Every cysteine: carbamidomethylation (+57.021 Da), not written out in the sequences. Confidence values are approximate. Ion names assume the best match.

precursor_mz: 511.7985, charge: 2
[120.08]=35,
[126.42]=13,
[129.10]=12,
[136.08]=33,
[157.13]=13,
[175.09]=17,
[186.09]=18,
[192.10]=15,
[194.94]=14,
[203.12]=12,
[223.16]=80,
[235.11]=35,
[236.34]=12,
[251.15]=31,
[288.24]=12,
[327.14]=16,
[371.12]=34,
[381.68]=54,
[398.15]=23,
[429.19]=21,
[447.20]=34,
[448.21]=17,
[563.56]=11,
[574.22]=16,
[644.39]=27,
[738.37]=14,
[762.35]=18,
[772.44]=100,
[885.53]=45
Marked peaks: {"y5": 644.39, "y6": 772.44, "y7": 885.53, "b2": 251.15, "a2": 223.16}
Plausible peptides:
  HIQWLLGR (confidence 0.35)
  HLQWLLGR (confidence 0.35)
  other (confidence 0.30)

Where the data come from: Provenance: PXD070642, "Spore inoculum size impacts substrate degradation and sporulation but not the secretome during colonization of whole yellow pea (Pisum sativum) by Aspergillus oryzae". The study's record names Lathyrus oleraceus and Aspergillus oryzae RIB40. The study asks how spore inoculum size affects solid-state fermentation of whole yellow pea by Aspergillus oryzae, grown for 7 days. Aqueous extracts of colonized peas from different inoculum sizes were compared by secretome proteomics, alongside enzyme assays, colonization, biomass loss and sporulation. The sample: material: aqueous extract of colonized pea; time: 7 days; medium: whole yellow pea (solid-state fermentation). Digestion of the proteins employed trypsin. The spectra were recorded on Orbitrap Exploris 480.